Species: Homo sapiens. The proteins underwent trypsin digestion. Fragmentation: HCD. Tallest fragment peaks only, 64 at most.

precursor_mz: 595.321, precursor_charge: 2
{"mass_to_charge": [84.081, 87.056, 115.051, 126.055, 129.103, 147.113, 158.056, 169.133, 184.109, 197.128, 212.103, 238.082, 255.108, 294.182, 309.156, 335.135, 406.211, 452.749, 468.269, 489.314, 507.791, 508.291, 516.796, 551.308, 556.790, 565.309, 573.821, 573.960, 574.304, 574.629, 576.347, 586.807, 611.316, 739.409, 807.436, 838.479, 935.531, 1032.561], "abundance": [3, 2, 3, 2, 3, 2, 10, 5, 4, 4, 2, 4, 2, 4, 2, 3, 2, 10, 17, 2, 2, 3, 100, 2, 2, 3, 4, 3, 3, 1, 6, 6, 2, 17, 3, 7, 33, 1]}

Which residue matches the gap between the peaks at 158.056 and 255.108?
The peaks are 97.052 apart, matching proline (P) with residue mass 97.053.

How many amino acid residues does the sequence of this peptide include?
Length: 10 residues.

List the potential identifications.
(carb)-NPPVYSSRVK, almost certain, 99%

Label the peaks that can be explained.
y1 at 147.113, y4 at 489.314, y5 at 576.347, y6 at 739.409, y7 at 838.479, y8 at 935.531, y8(2+) at 468.269, y9(2+) at 516.796, b1 at 158.056, b2 at 255.108, y1-H2O at 129.103, y9-H2O(2+) at 507.791, b2-NH3 at 238.082, b3-NH3 at 335.135, parent-NH3(2+) at 586.807, internal PV-CO at 169.133, internal PV at 197.128, internal PPV at 294.182, Imm-K-NH3 at 84.081, Imm-N at 87.056

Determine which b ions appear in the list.
b1 and b2.